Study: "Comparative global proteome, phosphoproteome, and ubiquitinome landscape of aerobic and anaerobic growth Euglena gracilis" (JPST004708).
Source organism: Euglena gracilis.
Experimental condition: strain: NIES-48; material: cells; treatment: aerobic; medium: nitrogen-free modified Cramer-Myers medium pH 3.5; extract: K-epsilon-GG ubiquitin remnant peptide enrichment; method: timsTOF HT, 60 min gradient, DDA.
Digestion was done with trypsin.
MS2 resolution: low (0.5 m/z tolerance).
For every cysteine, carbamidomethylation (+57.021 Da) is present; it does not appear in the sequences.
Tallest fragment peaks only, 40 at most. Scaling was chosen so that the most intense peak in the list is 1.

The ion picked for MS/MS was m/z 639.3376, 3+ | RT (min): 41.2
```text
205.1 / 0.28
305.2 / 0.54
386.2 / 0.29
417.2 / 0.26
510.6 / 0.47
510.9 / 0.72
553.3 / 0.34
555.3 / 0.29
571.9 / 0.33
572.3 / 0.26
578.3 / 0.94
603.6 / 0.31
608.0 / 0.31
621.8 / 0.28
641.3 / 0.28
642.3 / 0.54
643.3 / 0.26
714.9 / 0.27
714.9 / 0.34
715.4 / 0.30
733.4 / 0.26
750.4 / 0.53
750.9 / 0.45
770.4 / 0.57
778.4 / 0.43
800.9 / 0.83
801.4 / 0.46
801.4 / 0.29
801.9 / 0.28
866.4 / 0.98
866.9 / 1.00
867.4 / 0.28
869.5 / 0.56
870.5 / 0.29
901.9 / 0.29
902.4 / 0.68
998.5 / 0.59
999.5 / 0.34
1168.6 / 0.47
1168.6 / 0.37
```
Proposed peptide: LAMTAM[Oxidation]LGLEVQSHITGK, 50% or LAMTAM[Oxidation]LGLEVQSHLTGK, 50%
Annotation (first sequence): 305.2 y3, 555.3 y5, 642.3 y6, 770.4 y7, 386.2 y7++, 869.5 y8, 998.5 y9, 1168.6 y11, 641.3 y12++, 714.9 y13++, 750.9 y14++, 800.9 y15++, 866.9 y16++, 578.3 y16+++, 902.4 y17++, 417.2 b4, 572.3 y16-H2O+++ or y16-NH3+++, 643.3 y6 iso1, 870.5 y8 iso1, 999.5 y9 iso1